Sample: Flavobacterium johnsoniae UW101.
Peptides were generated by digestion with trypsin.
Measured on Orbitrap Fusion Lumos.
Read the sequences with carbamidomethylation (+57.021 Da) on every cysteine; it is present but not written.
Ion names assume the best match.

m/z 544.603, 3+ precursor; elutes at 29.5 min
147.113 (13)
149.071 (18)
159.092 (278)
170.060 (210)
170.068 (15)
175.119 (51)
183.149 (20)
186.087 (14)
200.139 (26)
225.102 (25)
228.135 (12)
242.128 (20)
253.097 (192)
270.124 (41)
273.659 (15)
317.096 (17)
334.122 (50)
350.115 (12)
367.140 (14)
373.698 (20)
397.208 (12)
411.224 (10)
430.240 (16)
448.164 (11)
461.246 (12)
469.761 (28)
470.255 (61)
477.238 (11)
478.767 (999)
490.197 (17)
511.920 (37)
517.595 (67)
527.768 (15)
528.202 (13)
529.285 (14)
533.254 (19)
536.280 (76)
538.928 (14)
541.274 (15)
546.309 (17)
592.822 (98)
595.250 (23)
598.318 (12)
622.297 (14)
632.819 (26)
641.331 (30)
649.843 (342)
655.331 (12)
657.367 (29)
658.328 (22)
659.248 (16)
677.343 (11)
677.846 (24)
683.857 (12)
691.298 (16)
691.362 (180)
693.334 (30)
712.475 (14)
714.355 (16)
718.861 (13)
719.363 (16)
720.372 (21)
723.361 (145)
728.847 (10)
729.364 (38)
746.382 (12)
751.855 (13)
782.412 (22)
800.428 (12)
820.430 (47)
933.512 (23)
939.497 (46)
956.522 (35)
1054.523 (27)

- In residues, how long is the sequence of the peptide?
  13 amino acid residues.

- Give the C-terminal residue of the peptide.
  Arginine, i.e. R.

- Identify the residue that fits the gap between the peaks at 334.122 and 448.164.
  The separation is 114.042, consistent with asparagine (N) at residue mass 114.043.

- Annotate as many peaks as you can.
  159.092 is W immonium | 175.119 is y1 | 200.139 is internal-NI-CO | 228.135 is internal-NI | 270.124 is b2-CH4SO | 273.659 is y4++ | 334.122 is b2 | 373.698 is y6++ | 397.208 is internal-DPLA | 411.224 is internal-PLAE | 430.240 is y7++ | 448.164 is b3 | 469.761 is y8-H2O++ | 470.255 is y8-NH3++ | 478.767 is y8++ | 490.197 is internal-M[Oxidation]NID | 527.768 is y9-NH3++ | 529.285 is y4-NH3 | 536.280 is y9++ | 538.928 is precursor-NH3+++ | 546.309 is y4 | 592.822 is y10++ | 641.331 is y11-NH3++ | 649.843 is y11++ | 658.328 is y5-NH3 | 659.248 is b5-NH3 | 691.362 is y12-CH4SO++ | 714.355 is y12-H2O++ | 723.361 is y12++ | 729.364 is y6-NH3 | 746.382 is y6 | 939.497 is y8-NH3 | 956.522 is y8 | 1054.523 is y9-NH3

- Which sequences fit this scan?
  * WM[Oxidation]NIDPLAEQSRR (confident, 99%)

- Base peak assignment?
  What appears at m/z 478.767 is y8++, namely the last 8 residues (PLAEQSRR), charge 2+.

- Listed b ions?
  b2 and b3.

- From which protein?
  YD repeat-containing protein (Fjoh_3729, A5FDH8), residues 1482 to 1494.